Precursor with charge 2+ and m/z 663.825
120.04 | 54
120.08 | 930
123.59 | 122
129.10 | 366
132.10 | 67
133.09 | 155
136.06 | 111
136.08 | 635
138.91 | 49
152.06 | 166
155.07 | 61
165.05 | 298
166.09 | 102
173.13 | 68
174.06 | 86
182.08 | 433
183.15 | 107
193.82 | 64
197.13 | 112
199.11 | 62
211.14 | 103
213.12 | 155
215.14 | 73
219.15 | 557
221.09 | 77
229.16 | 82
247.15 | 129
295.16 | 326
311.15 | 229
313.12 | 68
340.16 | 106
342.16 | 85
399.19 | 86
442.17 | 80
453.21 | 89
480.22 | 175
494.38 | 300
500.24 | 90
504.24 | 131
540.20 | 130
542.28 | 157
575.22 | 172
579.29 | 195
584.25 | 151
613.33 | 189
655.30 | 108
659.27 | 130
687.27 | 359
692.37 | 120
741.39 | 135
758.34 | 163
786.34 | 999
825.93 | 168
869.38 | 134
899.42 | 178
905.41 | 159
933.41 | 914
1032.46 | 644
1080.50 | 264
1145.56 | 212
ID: VFDETGHFVLY [secure, 99%]
Modified residues: none
Chemical formula: C64H87N13O18
Share of listed intensity explained: 46%
Bonds covered: 5 of 10
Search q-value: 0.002
Protein: Peptidylprolyl isomerase domain and WD repeat-containing protein 1 (PPWD1, Q96BP3)
Species: Homo sapiens
Precursor neutral mass: 1325.635 Da
Residues the ladder does not order: V1-F2, D3-H7
Annotation: 120.08 is imm. F, 136.08 is imm. Y, 182.08 is y1+, 219.15 is a2+, 247.15 is b2+, 295.16 is y2+, 342.16 is internal GHF, 758.34 is a7+, 786.34 is b7+, 905.41 is a8+, 933.41 is b8+, 1080.50 is y9+, 1145.56 is b10+

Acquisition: Origin (species): Homo sapiens. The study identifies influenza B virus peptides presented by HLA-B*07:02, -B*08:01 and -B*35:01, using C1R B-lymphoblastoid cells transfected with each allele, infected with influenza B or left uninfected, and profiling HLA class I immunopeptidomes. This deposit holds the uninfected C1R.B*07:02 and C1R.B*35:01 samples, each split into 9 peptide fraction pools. Sample details: strain: C1R.B*35:01; material: B-lymphoblastoid cells; genotype: transfected with HLA-B*35:01; treatment: uninfected; extract: HLA class I peptides immunopurified with W6/32 antibody; fraction: pool 8. There was no protease digestion in this experiment. Tandem mass spectra were obtained on Q Exactive.